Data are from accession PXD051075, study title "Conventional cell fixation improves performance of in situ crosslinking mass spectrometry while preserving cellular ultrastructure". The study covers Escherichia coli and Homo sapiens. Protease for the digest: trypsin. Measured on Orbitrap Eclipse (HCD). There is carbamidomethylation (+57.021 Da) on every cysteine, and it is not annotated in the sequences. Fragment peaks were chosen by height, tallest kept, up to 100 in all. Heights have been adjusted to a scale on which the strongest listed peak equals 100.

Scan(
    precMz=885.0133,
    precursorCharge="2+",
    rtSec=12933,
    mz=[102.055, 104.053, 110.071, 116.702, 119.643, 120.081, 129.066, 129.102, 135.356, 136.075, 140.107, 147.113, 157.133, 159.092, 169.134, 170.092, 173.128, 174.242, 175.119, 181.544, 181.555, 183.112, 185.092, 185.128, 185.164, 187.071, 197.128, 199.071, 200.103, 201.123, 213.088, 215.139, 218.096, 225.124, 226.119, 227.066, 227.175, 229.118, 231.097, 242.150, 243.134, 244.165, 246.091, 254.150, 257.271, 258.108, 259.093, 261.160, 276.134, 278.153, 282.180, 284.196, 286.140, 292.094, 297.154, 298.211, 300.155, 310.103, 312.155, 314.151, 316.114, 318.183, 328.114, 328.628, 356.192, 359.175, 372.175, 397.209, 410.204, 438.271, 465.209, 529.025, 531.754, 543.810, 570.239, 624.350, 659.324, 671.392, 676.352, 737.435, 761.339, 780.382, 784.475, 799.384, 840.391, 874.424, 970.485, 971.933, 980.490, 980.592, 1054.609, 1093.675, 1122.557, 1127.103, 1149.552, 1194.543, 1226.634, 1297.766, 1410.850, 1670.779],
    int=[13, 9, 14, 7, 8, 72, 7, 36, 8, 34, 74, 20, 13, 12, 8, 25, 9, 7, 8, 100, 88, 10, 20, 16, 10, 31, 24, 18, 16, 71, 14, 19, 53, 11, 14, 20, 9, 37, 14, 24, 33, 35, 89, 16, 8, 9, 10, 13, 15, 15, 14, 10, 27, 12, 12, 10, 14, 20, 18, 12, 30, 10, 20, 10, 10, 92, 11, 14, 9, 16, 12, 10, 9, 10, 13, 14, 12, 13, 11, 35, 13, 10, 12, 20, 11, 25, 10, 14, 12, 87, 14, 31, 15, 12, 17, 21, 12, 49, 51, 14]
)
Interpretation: NMILGFLPVLQWLPK, probability 0.99
Monoisotopic mass: 1768.0110 Da; Error: +0.6 ppm; Share of listed intensity explained: 35%; Bonds covered: 9 of 14; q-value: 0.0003; Stretches of unproven order: N1-M2, G5-F6, P8-V9, Q11-L13
Ions assigned:
- 147.11: y1
- 244.17: y2
- 671.39: y5
- 784.48: y6
- 980.59: y8
- 1093.68: y9
- 1297.77: y11
- 1410.85: y12
- 246.09: b2
- 359.18: b3
- 676.35: b6
- 129.10: y1-H2O
- 659.32: b6-NH3
- 218.10: a2
- 284.20: int. ILG
- 318.18: int. LGF
- 438.27: int. PVLQ
- 624.35: int. PVLQW
- 737.44: int. PVLQWL
- 104.05: Imm-M
- 120.08: Imm-F
- 159.09: Imm-W